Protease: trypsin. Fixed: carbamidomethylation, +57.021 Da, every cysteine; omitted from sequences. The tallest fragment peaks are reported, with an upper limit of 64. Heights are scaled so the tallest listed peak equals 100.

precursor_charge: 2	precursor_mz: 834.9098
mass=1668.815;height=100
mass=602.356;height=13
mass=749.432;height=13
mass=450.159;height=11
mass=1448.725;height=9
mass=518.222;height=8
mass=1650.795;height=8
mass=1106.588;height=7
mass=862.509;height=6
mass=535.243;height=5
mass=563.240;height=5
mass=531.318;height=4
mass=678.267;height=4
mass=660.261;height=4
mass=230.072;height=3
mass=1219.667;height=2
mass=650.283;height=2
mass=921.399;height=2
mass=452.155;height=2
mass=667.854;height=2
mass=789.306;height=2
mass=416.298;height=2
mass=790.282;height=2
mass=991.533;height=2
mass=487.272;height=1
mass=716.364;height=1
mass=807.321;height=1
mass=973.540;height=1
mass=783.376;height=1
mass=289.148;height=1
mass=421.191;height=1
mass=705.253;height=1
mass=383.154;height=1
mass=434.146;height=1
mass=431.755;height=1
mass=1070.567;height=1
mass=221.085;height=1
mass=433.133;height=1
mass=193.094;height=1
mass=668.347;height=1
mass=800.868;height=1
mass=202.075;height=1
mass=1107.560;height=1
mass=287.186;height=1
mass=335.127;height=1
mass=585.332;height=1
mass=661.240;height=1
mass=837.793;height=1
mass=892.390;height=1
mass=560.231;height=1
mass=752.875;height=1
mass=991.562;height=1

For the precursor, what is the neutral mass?
The m/z less the proton mass (1.00728), all multiplied by 2, is 1667.805 Da.

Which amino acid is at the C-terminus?
R, that is, arginine.

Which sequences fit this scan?
GYNDLDELFADLKR (prob. 0.99)

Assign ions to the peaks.
416.30 is y3, 531.32 is y4, 602.36 is y5, 749.43 is y6, 862.51 is y7, 431.76 is y7++, 991.56 is y8, 1106.59 is y9, 1219.67 is y10, 667.85 is y11++, 1448.73 is y12, 335.13 is b3, 450.16 is b4, 563.24 is b5, 678.27 is b6, 807.32 is b7, 585.33 is y5-NH3, 973.54 is y8-H2O, 487.27 is y8-H2O++, 716.36 is y12-NH3++, 433.13 is b4-NH3, 660.26 is b6-H2O, 661.24 is b6-NH3, 789.31 is b7-H2O, 790.28 is b7-NH3, 193.09 is a2, 1668.82 is precursor

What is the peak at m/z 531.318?
m/z 531.318 represents y4, namely the last 4 residues (DLKR), charge 1+.